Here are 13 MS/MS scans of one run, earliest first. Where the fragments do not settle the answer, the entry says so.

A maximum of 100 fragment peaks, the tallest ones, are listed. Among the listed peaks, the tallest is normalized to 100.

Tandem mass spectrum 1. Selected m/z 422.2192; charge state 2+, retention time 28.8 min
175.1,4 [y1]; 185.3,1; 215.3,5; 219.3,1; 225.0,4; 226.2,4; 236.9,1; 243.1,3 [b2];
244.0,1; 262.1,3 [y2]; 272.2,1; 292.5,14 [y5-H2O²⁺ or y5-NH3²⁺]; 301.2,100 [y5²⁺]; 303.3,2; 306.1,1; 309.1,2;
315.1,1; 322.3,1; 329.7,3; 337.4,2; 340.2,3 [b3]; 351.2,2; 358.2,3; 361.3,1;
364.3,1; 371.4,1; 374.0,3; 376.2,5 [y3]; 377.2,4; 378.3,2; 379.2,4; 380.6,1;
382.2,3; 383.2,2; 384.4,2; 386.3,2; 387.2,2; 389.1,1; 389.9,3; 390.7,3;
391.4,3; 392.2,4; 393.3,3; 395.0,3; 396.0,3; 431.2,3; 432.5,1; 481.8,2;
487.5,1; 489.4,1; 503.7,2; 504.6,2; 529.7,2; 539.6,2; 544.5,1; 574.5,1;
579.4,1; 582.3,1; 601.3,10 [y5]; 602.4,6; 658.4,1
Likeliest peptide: ELPQNSR
Chance of being right: 90%
Mods: none | Matched intensity: 55%

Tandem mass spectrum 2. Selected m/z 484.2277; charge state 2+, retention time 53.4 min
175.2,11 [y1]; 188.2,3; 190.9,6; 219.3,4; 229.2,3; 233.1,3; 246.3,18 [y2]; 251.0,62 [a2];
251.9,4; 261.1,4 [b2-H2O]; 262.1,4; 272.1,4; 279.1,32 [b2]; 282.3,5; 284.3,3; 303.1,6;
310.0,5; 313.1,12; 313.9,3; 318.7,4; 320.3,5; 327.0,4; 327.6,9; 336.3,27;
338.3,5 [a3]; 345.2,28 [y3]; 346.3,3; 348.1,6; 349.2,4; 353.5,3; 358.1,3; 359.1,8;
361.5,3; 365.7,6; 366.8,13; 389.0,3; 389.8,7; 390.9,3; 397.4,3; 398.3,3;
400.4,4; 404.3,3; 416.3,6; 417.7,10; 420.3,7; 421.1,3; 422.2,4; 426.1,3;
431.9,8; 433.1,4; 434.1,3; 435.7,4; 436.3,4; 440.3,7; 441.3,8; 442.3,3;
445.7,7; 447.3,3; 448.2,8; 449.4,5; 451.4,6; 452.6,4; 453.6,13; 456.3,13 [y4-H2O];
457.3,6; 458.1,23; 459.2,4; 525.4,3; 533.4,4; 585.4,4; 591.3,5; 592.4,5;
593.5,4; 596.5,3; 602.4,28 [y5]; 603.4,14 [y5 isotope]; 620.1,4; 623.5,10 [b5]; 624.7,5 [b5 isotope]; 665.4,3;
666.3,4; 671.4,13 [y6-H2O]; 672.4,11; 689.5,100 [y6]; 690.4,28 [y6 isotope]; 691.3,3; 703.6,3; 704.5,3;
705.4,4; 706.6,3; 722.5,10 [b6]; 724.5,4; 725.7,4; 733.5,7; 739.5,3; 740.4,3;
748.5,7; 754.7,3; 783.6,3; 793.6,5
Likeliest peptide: DYSQEVAR
Chance of being right: 55%

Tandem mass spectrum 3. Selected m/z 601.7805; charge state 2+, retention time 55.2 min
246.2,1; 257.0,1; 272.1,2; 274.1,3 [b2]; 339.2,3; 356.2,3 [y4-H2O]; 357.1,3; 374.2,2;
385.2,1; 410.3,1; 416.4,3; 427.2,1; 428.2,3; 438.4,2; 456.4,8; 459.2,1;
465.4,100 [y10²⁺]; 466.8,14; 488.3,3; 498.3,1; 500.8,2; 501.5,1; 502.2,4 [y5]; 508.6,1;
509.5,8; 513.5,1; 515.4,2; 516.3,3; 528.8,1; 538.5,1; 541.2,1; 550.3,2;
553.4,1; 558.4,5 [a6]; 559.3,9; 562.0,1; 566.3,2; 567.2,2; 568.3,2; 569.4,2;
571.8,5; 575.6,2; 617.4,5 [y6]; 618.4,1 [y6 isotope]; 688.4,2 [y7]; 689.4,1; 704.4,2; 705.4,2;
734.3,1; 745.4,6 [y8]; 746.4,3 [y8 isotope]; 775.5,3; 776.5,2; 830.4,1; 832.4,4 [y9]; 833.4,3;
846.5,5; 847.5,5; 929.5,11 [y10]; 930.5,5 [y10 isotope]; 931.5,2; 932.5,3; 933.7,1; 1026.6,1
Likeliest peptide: WSPSGADQAAGR
Chance of being right: 98%
Mods: none | Matched intensity: 53%

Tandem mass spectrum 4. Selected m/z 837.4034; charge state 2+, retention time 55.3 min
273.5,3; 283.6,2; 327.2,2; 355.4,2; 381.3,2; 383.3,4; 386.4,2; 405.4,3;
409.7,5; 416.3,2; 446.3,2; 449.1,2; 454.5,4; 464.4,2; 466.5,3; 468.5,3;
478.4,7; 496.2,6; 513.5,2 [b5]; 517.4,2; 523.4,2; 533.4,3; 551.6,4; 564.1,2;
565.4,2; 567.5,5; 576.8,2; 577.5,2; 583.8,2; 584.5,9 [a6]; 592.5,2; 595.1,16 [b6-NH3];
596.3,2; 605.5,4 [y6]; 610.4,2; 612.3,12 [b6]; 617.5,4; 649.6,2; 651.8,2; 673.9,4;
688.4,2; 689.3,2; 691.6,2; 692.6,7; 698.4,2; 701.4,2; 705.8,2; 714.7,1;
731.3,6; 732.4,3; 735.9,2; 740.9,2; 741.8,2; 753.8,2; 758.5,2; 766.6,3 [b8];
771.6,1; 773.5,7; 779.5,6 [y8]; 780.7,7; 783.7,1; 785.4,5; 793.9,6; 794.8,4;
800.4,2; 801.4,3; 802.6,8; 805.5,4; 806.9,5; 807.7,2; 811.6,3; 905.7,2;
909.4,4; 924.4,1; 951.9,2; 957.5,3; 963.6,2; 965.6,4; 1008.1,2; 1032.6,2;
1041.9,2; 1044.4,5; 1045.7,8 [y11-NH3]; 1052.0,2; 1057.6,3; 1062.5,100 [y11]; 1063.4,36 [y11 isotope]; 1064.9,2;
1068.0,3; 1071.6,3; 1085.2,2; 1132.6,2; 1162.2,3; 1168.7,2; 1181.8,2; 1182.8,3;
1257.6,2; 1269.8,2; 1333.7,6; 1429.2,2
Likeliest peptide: LVEGNVPGESSGGENTK
Chance of being right: 95%
Mods: none | Matched intensity: 43% | Source protein: Aspartyl aminopeptidase (CFC21_077609, A0A9R1HVX8) | Location: 193-209

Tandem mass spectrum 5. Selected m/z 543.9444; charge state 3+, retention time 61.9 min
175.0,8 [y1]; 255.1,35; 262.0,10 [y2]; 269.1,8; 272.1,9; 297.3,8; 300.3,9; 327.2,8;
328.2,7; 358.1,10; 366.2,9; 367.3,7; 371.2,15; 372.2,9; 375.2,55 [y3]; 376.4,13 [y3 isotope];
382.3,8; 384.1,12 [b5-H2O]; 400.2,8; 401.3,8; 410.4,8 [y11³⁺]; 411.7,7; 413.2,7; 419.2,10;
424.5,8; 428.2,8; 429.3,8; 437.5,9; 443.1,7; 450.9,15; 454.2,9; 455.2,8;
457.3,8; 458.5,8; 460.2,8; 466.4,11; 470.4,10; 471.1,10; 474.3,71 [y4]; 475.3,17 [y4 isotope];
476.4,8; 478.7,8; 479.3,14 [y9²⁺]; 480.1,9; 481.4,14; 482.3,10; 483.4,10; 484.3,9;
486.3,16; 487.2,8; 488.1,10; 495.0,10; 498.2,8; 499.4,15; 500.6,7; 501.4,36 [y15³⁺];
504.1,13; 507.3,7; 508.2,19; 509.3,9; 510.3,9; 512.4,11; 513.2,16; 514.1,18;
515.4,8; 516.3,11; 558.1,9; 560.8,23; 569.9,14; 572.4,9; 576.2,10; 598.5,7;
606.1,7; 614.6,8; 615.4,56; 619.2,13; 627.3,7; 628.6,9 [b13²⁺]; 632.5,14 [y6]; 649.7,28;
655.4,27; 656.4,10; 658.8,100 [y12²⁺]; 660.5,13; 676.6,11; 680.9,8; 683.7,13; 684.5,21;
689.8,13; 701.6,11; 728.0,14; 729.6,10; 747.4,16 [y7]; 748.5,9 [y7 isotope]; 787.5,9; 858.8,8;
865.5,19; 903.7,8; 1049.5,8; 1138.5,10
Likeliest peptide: EGGASDRPIDSAVLSR
Chance of being right: 95%
Mods: none | Matched intensity: 29%

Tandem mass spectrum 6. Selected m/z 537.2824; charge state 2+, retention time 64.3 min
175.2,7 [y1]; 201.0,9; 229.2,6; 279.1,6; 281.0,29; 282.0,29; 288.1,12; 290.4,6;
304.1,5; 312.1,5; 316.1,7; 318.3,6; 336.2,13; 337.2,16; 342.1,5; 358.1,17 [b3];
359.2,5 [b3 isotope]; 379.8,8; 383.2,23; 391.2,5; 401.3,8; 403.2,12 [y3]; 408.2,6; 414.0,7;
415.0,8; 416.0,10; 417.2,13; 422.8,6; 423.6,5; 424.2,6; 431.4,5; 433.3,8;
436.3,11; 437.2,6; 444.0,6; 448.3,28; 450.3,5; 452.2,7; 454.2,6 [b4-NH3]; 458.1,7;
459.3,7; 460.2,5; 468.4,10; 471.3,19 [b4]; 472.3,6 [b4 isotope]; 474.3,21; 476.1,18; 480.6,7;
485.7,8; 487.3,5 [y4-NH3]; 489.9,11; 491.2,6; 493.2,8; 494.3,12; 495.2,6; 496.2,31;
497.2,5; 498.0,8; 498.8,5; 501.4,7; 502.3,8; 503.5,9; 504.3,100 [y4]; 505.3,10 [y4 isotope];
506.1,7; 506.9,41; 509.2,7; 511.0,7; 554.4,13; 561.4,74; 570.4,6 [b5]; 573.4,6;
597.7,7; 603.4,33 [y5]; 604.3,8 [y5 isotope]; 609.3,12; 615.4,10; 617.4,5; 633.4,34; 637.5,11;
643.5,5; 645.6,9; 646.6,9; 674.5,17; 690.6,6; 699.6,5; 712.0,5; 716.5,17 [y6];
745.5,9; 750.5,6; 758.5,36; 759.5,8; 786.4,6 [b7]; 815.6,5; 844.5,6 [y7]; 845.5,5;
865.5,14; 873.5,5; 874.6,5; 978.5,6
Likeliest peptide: NDQIVTDLR
Chance of being right: 99%
Mods: none | Matched intensity: 22%

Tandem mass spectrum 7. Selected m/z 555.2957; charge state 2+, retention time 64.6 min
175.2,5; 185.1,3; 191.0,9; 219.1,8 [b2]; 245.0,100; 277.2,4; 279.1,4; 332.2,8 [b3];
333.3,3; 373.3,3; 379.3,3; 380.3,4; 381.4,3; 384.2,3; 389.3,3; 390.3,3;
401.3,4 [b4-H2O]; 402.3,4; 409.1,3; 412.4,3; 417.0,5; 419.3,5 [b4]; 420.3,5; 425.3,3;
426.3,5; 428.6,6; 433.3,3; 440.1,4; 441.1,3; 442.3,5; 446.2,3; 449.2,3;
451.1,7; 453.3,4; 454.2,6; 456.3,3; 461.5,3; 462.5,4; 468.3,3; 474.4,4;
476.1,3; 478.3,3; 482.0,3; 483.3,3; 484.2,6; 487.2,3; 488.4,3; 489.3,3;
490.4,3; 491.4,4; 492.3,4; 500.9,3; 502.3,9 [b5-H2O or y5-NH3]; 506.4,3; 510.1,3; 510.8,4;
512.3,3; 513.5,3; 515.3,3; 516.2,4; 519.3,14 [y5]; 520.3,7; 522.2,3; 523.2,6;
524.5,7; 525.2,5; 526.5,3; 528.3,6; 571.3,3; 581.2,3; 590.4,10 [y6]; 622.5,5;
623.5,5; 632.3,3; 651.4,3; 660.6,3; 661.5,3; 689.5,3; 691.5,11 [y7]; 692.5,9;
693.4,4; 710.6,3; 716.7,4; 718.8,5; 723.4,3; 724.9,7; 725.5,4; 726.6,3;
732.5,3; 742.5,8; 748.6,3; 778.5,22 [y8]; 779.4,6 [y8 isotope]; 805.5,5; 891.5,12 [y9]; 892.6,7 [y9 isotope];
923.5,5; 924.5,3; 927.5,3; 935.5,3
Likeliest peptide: AFLSTADSAVK
Chance of being right: 70%

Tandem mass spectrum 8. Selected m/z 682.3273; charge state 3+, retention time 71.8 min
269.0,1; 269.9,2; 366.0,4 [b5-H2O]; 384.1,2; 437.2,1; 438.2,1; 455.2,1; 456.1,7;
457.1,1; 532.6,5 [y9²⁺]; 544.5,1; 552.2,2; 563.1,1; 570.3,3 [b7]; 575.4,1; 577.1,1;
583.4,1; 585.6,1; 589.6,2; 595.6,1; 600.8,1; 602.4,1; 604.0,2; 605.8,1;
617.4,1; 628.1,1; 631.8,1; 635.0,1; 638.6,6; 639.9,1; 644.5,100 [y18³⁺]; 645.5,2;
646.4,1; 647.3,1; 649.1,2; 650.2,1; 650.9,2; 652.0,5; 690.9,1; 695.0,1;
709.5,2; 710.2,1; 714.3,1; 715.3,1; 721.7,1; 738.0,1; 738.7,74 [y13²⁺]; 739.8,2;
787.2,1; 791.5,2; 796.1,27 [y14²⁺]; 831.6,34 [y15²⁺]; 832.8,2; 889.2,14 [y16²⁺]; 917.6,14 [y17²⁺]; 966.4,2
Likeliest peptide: GGPGDADPSLDAEYAANLRR
Chance of being right: 90%
Mods: none | Matched intensity: 78%

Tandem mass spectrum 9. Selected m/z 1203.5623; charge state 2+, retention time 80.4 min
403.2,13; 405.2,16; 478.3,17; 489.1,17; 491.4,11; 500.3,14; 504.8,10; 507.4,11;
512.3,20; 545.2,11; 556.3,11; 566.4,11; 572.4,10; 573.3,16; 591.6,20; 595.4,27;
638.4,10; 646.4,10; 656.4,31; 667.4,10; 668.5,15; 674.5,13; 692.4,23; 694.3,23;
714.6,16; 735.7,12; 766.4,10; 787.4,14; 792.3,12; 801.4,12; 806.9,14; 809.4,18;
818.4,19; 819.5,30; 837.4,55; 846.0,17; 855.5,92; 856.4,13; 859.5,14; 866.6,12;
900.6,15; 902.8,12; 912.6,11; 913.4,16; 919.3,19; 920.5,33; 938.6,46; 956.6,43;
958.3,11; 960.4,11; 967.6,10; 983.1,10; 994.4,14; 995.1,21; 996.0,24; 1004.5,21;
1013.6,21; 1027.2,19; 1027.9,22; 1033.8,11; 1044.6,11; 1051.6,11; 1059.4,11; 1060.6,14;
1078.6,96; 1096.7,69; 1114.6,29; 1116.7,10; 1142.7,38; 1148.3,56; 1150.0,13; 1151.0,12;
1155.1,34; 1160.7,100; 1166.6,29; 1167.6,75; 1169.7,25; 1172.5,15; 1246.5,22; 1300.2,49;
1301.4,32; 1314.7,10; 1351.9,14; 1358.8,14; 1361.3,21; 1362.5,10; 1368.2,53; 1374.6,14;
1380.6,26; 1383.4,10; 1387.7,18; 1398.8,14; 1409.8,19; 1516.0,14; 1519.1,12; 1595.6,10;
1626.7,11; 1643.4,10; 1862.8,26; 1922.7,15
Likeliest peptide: no peptide assigned

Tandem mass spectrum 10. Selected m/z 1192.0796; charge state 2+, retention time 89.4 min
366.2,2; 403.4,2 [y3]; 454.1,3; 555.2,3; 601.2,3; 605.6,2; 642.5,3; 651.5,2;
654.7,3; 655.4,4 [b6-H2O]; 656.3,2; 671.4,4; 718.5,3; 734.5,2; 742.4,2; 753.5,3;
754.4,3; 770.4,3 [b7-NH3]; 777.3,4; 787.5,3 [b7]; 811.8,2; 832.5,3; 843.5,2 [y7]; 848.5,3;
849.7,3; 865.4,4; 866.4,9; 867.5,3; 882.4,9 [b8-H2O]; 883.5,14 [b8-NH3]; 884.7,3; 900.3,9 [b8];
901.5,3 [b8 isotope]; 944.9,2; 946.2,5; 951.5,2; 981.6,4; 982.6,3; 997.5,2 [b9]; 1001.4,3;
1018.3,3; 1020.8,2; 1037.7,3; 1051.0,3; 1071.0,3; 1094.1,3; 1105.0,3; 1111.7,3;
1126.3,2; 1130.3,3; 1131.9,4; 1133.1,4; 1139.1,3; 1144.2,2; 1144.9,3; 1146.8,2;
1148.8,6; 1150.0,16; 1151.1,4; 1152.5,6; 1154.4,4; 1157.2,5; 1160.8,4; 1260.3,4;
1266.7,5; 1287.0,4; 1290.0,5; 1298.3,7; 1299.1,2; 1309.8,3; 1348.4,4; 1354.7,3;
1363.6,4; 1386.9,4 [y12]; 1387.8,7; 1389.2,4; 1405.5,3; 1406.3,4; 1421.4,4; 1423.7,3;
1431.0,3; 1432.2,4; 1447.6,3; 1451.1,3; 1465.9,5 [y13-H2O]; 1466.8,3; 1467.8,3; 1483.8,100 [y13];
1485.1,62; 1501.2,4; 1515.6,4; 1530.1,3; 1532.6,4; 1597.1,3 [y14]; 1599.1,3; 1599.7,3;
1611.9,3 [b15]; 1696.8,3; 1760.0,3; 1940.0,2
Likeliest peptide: EEDANNNLPPPTFTAQQLIDR
Chance of being right: 90%
Mods: none | Matched intensity: 31%

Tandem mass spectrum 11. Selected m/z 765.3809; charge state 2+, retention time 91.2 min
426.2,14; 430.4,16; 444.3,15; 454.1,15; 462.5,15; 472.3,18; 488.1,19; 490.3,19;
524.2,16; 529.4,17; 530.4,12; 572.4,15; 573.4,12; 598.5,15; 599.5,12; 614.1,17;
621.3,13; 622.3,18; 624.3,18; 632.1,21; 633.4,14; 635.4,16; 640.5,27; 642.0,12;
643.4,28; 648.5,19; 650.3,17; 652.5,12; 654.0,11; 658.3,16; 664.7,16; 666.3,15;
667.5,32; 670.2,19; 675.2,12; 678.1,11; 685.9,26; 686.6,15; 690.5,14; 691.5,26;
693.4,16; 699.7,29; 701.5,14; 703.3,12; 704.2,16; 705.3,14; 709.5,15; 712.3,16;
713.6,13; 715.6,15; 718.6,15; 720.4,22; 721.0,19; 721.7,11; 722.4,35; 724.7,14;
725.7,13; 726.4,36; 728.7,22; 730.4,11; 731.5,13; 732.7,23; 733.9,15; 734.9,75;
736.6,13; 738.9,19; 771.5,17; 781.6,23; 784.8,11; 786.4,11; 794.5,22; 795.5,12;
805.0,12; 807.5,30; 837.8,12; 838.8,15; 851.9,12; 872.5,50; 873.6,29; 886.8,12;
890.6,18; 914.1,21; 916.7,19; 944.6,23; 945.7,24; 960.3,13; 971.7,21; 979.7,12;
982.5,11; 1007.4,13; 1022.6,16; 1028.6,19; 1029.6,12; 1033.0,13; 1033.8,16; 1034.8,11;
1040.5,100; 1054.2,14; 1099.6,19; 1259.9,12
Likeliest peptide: no reliable match

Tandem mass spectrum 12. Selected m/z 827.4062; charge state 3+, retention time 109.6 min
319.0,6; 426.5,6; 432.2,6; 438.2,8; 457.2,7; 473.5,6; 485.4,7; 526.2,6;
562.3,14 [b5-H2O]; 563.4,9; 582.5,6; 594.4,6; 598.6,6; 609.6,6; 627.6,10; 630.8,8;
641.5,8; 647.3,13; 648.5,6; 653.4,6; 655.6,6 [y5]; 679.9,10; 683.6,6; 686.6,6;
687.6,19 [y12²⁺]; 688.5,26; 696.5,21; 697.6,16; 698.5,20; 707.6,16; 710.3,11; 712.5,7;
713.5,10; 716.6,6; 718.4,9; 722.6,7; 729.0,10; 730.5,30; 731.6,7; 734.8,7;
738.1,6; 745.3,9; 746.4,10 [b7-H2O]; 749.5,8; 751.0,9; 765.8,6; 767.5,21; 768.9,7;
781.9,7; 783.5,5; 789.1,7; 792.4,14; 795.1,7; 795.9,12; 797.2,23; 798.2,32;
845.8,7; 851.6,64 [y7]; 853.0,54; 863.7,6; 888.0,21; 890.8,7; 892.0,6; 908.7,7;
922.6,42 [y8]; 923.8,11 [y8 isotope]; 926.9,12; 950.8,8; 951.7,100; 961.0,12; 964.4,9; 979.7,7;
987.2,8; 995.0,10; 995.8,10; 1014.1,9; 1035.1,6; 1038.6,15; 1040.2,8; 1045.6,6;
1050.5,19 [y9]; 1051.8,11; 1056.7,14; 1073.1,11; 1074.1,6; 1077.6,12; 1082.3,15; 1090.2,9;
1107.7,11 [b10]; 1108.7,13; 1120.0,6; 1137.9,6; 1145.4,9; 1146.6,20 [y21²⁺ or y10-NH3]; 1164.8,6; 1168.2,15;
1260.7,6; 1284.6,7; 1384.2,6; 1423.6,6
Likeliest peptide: [Acetyl]-M[Oxidation]ESSSPSVPFPLLQAPVESTYR
Chance of being right: 80%

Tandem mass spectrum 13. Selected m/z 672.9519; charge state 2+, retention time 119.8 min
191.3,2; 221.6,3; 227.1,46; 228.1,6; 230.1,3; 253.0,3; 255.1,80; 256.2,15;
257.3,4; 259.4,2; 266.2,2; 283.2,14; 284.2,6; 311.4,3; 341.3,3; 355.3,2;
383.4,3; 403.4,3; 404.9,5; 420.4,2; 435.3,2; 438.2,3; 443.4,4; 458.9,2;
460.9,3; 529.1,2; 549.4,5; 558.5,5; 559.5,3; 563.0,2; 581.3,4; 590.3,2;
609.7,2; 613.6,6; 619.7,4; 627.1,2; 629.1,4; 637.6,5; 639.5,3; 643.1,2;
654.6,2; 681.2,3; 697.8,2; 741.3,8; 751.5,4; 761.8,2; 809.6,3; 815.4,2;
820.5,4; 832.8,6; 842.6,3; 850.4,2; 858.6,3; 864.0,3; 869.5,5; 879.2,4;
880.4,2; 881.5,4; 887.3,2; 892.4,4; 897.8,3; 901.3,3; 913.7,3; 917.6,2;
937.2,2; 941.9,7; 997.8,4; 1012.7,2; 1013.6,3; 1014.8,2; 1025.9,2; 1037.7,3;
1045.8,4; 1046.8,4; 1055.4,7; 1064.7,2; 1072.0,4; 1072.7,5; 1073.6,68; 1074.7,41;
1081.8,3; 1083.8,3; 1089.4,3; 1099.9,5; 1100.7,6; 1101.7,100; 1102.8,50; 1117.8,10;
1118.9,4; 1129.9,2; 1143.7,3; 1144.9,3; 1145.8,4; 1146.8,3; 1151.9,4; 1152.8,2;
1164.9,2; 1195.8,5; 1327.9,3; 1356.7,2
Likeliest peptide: no confident match

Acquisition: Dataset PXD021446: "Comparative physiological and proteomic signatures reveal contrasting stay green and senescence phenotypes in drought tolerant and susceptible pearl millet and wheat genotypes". The study's record names Triticum aestivum and [Pennisetum] glaucum subsp. monodii. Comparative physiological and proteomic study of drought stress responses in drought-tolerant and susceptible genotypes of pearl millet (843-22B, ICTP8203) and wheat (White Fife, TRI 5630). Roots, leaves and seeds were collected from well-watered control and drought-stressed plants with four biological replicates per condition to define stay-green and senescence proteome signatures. Sample conditions: extract: total protein, SDS-PAGE pre-fractionated, in-gel tryptic digest. Proteins were proteolysed with trypsin. Fragmentation was carried out by CID, with LTQ Orbitrap Elite as the instrument. Fragment m/z values are accurate only to about 0.5.